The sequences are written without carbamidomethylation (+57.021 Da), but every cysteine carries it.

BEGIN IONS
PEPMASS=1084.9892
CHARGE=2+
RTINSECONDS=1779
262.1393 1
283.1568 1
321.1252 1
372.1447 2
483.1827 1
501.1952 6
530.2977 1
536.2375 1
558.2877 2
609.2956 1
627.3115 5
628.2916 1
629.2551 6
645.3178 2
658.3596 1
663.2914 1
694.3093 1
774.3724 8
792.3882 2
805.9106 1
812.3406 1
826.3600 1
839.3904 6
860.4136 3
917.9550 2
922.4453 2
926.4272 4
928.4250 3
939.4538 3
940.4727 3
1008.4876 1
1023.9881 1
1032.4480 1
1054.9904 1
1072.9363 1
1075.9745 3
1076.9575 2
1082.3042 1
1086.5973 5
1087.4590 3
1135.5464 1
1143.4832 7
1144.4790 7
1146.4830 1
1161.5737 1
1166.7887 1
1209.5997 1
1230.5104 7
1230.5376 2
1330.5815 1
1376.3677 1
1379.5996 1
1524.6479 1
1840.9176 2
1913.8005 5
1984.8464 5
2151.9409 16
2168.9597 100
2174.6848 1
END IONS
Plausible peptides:
  ALASNTSFFSGCSPIQEESH, probability 0.99
Mods: only the fixed ones
Calculated mass: 2167.9480 Da
Error: +7.3 ppm
Cleavages seen: 12 of 19
Protein: Chromosome-associated kinesin KIF4 (Kif4, P33174)
Location: 1212-1231
Taxon: Mus musculus
Observed mass: 2167.964 Da
Order not shown by the fragments: A1-L2, S4-T6, G11-C12, P14-I15, E18-H20
Peak assignments: 2168.9597 [prec], 774.3724 [b8-H2O], 1230.5104 [y11], 1144.4790 [y10 M+1], 1143.4832 [y10], 629.2551 [y5], 839.3904 [y7], 501.1952 [y4], 1913.8005 [y17], 627.3115 [b7-H2O], 1984.8464 [y18], 926.4272 [y8], 939.4538 [b9], 1075.9745 [prec-H2O++], 558.2877 [b6], 645.3178 [b7], 792.3882 [b8], 372.1447 [y3], 922.4453 [b9-NH3], 628.2916 [b7-NH3], 530.2977 [a6], 483.1827 [y4-H2O], 1524.6479 [y13], 1008.4876 [b10-H2O], 1330.5815 [b13]

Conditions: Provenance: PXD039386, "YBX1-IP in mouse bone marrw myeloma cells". The sample was sourced from Mus musculus. The sample: material: bone marrow myeloma cells; treatment: immunoprecipitation with anti-YBX1 antibody; extract: YBX1 immunoprecipitate, in-gel trypsin digest. Digest: trypsin. Spectra were acquired by CID fragmentation; the instrument was Q Exactive HF.